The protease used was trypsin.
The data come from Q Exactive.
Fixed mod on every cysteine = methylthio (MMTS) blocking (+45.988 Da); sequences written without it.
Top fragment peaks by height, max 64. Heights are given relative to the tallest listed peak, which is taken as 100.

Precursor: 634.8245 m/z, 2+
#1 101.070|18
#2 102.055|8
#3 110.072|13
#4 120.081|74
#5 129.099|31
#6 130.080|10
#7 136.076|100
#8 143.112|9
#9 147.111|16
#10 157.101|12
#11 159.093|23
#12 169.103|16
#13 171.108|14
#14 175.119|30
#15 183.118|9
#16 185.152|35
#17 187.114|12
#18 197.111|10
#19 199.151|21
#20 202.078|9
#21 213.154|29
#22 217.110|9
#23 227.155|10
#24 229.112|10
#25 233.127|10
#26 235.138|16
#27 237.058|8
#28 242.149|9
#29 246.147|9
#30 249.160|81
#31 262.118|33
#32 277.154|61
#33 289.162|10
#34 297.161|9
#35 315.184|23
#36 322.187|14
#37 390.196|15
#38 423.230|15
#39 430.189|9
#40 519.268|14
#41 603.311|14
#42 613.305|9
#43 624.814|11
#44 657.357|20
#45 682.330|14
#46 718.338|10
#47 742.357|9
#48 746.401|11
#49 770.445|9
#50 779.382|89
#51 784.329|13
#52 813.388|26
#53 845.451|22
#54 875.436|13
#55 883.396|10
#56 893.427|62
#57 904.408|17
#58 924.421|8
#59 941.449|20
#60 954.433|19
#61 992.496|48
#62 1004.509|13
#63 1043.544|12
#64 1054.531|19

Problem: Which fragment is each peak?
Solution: 175.119 y1 +R | 519.268 y4 +GTW | 682.330 y5 +Y | 779.382 y6 +P | 390.196 y6²⁺ | 893.427 y7 +N | 992.496 y8 +V | 277.154 b2 +YL | 249.160 a2 | 136.076 imm Y | 159.093 imm W

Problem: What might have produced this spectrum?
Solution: YLVNPYGTWR
How sure: 99%

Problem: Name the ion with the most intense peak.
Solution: m/z 136.076 represents imm Y, namely the immonium ion of tyrosine.

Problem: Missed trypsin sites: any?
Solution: None present.

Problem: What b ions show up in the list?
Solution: b2.

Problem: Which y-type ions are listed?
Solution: y1, y4, y5, y6, y7 and y8.